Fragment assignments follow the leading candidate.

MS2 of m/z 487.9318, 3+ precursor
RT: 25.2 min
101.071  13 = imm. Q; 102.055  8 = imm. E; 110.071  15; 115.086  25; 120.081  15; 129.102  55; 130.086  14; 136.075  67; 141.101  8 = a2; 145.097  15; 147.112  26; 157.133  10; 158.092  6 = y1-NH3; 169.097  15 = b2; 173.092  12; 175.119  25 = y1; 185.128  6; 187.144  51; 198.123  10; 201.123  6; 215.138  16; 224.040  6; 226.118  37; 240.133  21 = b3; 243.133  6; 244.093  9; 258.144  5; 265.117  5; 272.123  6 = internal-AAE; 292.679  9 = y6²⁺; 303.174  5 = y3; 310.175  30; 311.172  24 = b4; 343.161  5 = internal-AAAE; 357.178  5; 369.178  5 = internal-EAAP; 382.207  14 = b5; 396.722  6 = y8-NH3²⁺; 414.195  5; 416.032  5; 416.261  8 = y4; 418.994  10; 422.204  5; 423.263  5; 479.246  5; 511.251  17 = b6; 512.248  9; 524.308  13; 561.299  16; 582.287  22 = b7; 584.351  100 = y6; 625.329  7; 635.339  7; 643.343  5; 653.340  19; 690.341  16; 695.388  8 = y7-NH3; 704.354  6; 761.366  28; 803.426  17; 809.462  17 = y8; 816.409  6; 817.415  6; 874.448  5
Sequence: PAAAAEAAPQPALAGR
How sure: 99%
Calculated mass: 1460.7736 Da | Precursor error: -0.0 ppm | Explained intensity: 35% | Bond coverage: 11 of 15

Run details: Proteins were digested with trypsin. Data acquired on Q Exactive HF.